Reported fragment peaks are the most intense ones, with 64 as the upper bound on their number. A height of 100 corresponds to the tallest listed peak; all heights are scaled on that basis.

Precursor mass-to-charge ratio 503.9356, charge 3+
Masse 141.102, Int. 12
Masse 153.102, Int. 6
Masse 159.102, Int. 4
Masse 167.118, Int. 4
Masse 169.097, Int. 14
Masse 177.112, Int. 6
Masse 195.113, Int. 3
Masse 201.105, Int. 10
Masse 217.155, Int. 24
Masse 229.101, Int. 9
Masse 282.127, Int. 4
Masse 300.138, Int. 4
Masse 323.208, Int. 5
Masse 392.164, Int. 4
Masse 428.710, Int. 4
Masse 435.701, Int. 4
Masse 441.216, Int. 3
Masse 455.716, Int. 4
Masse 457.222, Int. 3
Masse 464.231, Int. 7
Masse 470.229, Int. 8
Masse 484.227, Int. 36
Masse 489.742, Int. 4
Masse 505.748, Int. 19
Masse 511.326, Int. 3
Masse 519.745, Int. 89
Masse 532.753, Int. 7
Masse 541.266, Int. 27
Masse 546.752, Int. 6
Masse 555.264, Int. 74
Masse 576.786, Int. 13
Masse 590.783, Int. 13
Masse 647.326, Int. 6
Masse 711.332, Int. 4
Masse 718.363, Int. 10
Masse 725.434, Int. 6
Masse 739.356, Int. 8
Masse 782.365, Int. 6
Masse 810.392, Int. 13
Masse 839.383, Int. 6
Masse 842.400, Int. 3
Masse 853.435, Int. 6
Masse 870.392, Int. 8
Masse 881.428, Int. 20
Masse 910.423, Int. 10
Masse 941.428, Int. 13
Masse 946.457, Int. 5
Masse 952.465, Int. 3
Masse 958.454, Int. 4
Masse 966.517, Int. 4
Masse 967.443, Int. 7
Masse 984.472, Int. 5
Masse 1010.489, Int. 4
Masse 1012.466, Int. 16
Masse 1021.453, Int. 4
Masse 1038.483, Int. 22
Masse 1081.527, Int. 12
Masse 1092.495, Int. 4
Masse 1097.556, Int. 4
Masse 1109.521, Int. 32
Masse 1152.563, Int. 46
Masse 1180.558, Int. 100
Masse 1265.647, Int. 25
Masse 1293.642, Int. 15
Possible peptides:
  APMYYRGAQAAIVV - firm, 99%
PTMs: none | Molecular formula: C69H108N18O18S | Precursor mass error: +2.6 ppm | Intensity explained: 65% | Cleavages seen: 9 of 13 | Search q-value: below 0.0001 | Precursor neutral mass: 1508.785 Da | Order taken from the database: A1-P2, Y4-R6
Identified fragments:
1180.558 b11
519.745 b9++
555.264 b10++
1152.563 a11
1109.521 b10
1265.647 a12
217.155 y2
1038.483 b9
1293.642 b12
169.097 b2
590.783 b11++
1081.527 a10
141.102 a2
910.423 b8
201.105 int PM-CO
229.101 int PM
782.365 b6
647.326 b12++
839.383 b7
546.752 b10-NH3++
1092.495 b10-NH3
300.138 b3
1010.489 a9
711.332 int PMYYR
282.127 b3-H2O
392.164 int PMY
1021.453 b9-NH3
455.716 b8++

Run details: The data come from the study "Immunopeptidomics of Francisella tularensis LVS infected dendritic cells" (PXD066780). There was no protease digestion in this experiment. MS/MS acquired on Q Exactive.